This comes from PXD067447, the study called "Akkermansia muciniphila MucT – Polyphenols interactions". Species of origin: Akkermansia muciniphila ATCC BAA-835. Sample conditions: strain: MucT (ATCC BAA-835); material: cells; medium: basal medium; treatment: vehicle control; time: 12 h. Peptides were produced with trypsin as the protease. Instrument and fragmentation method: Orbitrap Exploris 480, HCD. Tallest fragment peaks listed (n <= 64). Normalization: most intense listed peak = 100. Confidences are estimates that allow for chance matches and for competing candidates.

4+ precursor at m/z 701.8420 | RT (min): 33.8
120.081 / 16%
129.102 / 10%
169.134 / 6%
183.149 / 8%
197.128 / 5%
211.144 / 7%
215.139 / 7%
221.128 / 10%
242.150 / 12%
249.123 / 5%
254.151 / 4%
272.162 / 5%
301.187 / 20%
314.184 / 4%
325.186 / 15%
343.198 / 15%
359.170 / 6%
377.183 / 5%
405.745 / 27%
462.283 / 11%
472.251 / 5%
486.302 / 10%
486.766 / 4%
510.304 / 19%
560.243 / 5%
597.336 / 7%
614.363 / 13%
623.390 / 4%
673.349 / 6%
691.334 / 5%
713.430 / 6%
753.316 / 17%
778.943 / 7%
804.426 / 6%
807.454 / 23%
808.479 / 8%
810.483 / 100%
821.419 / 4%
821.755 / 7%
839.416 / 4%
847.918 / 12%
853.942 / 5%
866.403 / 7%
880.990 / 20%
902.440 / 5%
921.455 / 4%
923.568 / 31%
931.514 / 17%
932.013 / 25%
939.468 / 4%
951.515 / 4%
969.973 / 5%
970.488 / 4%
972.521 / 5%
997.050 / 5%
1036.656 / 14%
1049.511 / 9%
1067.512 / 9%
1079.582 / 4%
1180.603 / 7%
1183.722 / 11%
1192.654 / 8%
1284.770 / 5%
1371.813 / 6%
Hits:
1) KPIVEFSYKDDSLGDPFINDDYAR: 60%
2) something else: 40%
Neutral mass: 2803.339 Da
Identified fragments:
120.081 F immonium
211.144 b4-NH3^2
753.316 y6
839.416 b15-NH3^2
847.918 b15^2
866.403 y7
969.973 b17^2
Another precursor seems to contribute: AGITFGGQSTFILPVQGKPGK [z=3] - b3 242.150, y3 301.187, b4 343.198, y5 486.302, y6 614.363, y7 713.430, y8 810.483, y9 923.568, y10 1036.656, b11 1067.512, b12 1180.603, y11 1183.722, y12 1284.770